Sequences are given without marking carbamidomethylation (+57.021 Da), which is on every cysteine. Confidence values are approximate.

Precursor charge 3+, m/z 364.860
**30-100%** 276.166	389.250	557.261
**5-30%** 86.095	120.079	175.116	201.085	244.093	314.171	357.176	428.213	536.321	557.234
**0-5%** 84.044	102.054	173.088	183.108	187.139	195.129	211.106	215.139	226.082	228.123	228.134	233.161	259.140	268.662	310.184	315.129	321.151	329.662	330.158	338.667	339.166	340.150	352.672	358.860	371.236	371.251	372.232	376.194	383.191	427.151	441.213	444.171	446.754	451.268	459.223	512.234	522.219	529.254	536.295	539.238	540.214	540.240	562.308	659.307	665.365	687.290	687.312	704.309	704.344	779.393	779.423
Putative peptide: AELNEFLTR (99%)
Chemical formula: C48H77N13O16
Calculated mass: 1091.5611 Da
Matched intensity: 79%
Neutral mass: 1091.558 Da
Residues whose order the peaks leave open: A1-E2
Interpreted peaks: 175.116 y1 +R; 276.166 y2 +T; 389.250 y3 +L; 195.129 y3 2+; 536.321 y4 +F; 268.662 y4 2+; 665.365 y5 +E; 779.393 y6 +N; 446.754 y7 2+ +L; 201.085 b2 +AE; 314.171 b3 +L; 428.213 b4 +N; 557.261 b5 +E; 259.140 y2-NH3; 371.236 y3-H2O; 539.238 b5-H2O; 540.240 b5-NH3; 687.290 b6-NH3; 358.860 p-H2O 3+; 215.139 internal LT; 226.082 internal NE-H2O; 228.134 internal LN; 244.093 internal NE; 339.166 internal ELN-H2O; 357.176 internal ELN; 84.044 immonium E-H2O; 86.095 immonium L/I; 102.054 immonium E; 120.079 immonium F

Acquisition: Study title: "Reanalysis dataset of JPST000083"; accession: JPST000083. The sample was obtained from Homo sapiens. Deep proteome profiling of a human induced pluripotent stem cell line by single-shot LC-MS/MS on a two-meter monolithic silica C18 capillary column without prefractionation. there are no experimental groups. Experimental condition: strain: 414C2 induced pluripotent stem cell line; material: cells. The enzyme used for digestion was trypsin. Measurements were performed with TripleTOF 5600 as the instrument.